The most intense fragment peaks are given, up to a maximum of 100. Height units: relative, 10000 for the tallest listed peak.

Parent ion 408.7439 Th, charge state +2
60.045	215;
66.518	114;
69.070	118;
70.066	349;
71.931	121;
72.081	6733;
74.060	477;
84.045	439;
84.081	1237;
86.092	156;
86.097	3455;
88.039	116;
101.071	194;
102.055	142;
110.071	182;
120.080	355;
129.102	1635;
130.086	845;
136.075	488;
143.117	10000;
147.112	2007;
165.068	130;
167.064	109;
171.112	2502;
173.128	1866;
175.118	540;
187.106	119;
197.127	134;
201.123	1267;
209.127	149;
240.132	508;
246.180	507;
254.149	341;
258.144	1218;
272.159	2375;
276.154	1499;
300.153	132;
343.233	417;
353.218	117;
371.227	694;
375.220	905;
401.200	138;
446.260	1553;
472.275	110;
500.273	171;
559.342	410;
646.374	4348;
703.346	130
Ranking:
#1 AVSLAVEK (0.99)
PTMs: none
Formula: C36H65N9O12
Calculated monoisotopic mass: 815.4753 Da
Precursor error: -2.5 ppm
Intensity explained: 91%
Bond coverage: 6 of 7
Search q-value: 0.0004
Protein match: T-complex protein 1 subunit eta (CCT7, P42943)
Residues: 132-139
Species: Saccharomyces cerevisiae
Precursor neutral mass: 815.473 Da
Peak annotations: {"imm(S)": 60.045, "imm(V)": 72.081, "imm(E-H2O)": 84.045, "imm(K-NH3)": 84.081, "imm(L/I)": 86.097, "imm(E)": 102.055, "y1-H2O": 129.102, "y1-NH3": 130.086, "a2": 143.117, "y1": 147.112, "b2": 171.112, "internal SL-CO": 173.128, "internal VS": 187.106, "internal SL": 201.123, "b3-H2O": 240.132, "internal SLA-H2O": 254.149, "b3": 258.144, "internal SLA": 272.159, "y2": 276.154, "internal AVE": 300.153, "a4": 343.233, "b4-H2O": 353.218, "b4": 371.227, "y3": 375.220, "y4": 446.260, "y5": 559.342, "y6": 646.374}

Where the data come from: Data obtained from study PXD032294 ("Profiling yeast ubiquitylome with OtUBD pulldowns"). The sample derives from Saccharomyces cerevisiae. The sample: material: whole cell lysate, affinity pulldown eluate; medium: YPD; time: mid-exponential phase. Enzymatic digestion was performed using trypsin. The instrument in this experiment was Q Exactive.